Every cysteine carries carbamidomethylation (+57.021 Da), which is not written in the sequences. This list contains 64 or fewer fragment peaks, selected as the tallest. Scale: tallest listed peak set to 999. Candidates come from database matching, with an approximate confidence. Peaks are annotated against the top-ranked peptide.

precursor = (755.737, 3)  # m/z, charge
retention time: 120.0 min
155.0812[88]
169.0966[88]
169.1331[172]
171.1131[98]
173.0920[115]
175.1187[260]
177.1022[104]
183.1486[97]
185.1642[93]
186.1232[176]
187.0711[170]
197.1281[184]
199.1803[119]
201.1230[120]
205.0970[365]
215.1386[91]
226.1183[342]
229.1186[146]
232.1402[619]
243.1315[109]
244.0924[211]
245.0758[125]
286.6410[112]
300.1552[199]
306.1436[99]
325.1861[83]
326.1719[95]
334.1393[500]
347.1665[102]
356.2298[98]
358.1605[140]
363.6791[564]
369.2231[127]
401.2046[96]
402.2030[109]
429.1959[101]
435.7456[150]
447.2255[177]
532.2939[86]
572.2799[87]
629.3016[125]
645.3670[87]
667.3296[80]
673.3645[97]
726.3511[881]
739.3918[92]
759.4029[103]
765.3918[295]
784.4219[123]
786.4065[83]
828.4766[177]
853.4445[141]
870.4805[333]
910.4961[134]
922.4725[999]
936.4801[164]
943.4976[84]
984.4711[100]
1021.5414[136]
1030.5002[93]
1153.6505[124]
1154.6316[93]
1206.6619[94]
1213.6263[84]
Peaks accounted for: y1 at 175.1187 | y2 at 232.1402 | y3 at 347.1665 | y5 at 572.2799 | y5²⁺ at 286.6410 | y6 at 629.3016 | y7 at 726.3511 | y7²⁺ at 363.6791 | y9 at 922.4725 | y10 at 1021.5414 | y12 at 1206.6619 | y17²⁺ at 853.4445 | b2 at 205.0970 | b3 at 334.1393 | b4 at 447.2255 | a2 at 177.1022 | a3 at 306.1436 | internal-PG at 155.0812 | internal-VP-CO at 169.1331 | internal-GK at 186.1232 | internal-GE at 187.0711 | internal-VP at 197.1281 | internal-LD-CO at 201.1230 | internal-EL-CO at 215.1386 | internal-PQ at 226.1183 | internal-LD at 229.1186 | internal-EL at 243.1315 | internal-QN[+0.9840] at 244.0924 | internal-DE at 245.0758 | internal-GEL at 300.1552 | internal-AGKV at 356.2298 | internal-LDE at 358.1605 | internal-DELA at 429.1959
Rank 1: FGELLDELAAGKVPVPGPQN[+0.9840]GR, probability 99%
Molecular formula: C101H161N27O32 | Explained intensity: 68% | Bonds covered: 13 of 21 | Source protein: NADH:ubiquinone oxidoreductase 41 kD complex I subunit (nuoE, Q5LPR9) | Residues: 162-183 | Organism: Ruegeria pomeroyi | Order taken from the database: F1-G2, D6-A10, G11-K12, P14-V15, P18-Q19

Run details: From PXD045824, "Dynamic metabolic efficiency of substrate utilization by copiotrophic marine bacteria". The study's record names Alteromonas macleodii and Ruegeria pomeroyi DSS-3. Digestion enzyme: trypsin. These spectra were measured on Orbitrap Fusion.